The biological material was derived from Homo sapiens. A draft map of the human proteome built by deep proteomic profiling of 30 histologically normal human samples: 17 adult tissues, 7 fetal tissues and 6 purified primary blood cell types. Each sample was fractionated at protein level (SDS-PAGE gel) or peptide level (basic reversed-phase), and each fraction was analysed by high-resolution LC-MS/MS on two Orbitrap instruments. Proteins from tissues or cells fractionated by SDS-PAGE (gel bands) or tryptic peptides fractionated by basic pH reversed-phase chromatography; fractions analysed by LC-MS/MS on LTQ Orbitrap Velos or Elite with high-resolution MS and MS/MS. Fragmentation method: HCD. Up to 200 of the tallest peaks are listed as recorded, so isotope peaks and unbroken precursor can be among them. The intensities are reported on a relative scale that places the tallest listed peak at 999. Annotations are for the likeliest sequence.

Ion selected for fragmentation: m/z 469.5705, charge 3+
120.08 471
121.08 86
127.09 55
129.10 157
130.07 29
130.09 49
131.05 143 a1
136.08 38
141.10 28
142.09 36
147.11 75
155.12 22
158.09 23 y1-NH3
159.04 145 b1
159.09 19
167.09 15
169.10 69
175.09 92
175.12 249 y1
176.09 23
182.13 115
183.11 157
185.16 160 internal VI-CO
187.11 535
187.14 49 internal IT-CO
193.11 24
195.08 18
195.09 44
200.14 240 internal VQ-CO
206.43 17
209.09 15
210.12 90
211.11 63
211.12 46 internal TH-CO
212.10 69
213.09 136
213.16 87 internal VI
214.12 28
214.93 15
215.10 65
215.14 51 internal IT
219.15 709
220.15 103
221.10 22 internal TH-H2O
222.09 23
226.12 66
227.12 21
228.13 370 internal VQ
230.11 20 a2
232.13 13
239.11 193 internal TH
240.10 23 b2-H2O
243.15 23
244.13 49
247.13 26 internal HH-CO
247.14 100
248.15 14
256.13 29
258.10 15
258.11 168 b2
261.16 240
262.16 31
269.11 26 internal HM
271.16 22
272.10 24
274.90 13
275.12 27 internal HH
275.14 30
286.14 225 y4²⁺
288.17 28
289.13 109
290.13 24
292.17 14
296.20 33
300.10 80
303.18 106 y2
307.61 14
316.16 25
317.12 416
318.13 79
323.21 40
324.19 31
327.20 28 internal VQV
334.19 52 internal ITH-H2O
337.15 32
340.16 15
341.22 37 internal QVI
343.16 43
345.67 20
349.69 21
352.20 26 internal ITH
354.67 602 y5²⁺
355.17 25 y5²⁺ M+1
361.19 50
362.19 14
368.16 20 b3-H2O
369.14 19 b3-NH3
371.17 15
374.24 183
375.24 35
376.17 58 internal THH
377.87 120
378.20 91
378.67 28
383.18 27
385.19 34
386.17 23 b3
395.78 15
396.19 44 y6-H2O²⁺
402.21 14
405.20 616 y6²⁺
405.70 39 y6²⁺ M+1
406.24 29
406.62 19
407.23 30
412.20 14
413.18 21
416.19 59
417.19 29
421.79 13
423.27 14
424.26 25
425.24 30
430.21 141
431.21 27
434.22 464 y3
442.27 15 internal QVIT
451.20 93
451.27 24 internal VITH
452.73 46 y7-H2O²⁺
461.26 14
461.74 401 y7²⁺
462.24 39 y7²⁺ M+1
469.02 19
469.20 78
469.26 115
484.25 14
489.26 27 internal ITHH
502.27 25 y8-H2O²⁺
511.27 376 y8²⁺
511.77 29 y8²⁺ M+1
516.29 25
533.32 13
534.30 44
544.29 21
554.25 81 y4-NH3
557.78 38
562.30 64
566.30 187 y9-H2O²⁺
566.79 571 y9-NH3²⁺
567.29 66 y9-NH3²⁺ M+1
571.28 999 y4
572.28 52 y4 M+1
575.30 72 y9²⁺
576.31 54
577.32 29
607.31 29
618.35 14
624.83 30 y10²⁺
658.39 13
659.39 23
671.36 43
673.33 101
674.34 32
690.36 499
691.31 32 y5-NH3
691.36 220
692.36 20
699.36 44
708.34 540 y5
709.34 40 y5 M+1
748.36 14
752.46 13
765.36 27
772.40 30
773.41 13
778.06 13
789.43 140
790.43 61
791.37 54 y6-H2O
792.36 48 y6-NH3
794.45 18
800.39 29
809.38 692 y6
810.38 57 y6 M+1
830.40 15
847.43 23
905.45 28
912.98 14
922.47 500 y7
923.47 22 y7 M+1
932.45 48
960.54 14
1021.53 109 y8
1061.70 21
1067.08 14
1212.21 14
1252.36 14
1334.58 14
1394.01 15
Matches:
#1 (+43.01)-DVQVITHHMQR 99%
PTMs: carbamylation on the N-terminus | Backbone bonds with an ion: 10 of 10 | Protein's organism: Homo sapiens | Order taken from the database: none